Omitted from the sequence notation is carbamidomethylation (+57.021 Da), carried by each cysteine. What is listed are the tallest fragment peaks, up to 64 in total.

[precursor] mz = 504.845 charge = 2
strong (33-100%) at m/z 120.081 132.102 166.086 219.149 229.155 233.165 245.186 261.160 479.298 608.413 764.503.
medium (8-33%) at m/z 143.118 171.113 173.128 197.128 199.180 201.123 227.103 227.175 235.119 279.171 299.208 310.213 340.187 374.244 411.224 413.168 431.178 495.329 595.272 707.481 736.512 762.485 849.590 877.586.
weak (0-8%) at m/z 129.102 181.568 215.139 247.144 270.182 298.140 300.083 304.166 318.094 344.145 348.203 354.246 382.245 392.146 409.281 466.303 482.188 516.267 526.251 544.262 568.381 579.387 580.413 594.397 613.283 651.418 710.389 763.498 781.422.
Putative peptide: KGIPVLVGLL, probability 0.99
Mods: none
Chemical formula: C49H89N11O11
Calculated monoisotopic mass: 1007.6743 Da
Backbone bonds with an ion: 6 of 9
Protein: Catenin delta-1 (CTNND1, O60716)
Protein positions: 408-417
Measured neutral mass: 1007.675 Da
Residues whose order the peaks leave open: K1-I3, P4-V5
Peaks accounted for: y1 132.102, y2-H2O 227.175, y2 245.186, internal LVG 270.182, b3 299.208, internal IPV 310.213, b7^2 354.246, b8-NH3^2 374.244, internal PVLV 409.281, internal PVLVG 466.303, b5 495.329, internal PVLVGL 579.387, b6 608.413, b7 707.481, a8 736.512, b8 764.503, a9 849.590, b9 877.586

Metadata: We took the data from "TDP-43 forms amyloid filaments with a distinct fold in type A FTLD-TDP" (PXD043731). The sample under study is from Homo sapiens. Proteins were subjected to digestion with chymotrypsin. Recorded with HCD fragmentation (instrument: Orbitrap Eclipse).